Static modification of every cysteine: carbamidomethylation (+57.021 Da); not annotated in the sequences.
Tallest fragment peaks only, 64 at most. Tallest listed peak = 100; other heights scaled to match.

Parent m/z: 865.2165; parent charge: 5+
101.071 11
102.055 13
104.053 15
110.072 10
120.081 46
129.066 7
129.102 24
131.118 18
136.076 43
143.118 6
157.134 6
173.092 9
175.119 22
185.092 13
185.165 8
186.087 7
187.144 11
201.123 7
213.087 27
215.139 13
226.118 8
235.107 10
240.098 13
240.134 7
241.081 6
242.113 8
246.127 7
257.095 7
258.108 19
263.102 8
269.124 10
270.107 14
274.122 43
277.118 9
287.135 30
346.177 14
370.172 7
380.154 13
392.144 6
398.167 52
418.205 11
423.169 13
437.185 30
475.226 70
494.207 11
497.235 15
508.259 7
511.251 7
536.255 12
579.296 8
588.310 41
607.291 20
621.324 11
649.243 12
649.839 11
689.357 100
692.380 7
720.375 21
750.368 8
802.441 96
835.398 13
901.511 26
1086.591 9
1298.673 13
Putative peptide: LCYVALDFEQEMATAASSSSLEKSYELPDGQVITIGNER
ID confidence: 90%
Modifications: only the fixed ones; Formula: C186H293N47O67S2; Explained intensity: 83%; Bonds covered: 15 of 38
Peak labels:
689.357  y6
802.441  y7
475.226  y4
398.167  int. PDGQ
120.081  immonium F
274.122  b2
136.076  immonium Y
588.310  y5
287.135  y2-NH3
437.185  b3
213.087  int. PD
901.511  y8
175.119  y1
720.375  b6
607.291  b5
258.108  int. EQ
104.053  immonium M
497.235  int. PDGQV
270.107  int. PDG
1298.673  y12
835.398  b7
102.055  immonium E
423.169  int. CYV
215.139  int. IT
185.092  int. PD-CO
240.098  int. EQ-H2O
536.255  b4
649.839  y12²⁺
187.144  int. IT-CO
494.207  int. CYVA
101.071  immonium Q
418.205  y3
235.107  int. DF-CO
1086.591  y10
277.118  int. FE
173.092  int. AT
579.296  a5
263.102  int. DF
508.259  a4
186.087  int. GQ
692.380  a6
246.127  a2
201.123  int. SL
392.144  int. DFE

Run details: The origin of the sample is Homo sapiens. Sample details: material: peripheral blood mononuclear cells; treatment: inflammatory stimulation; extract: nuclear proteins; method: Q Exactive LC-MS/MS. Cleavage enzyme: trypsin. Dissociation method: HCD.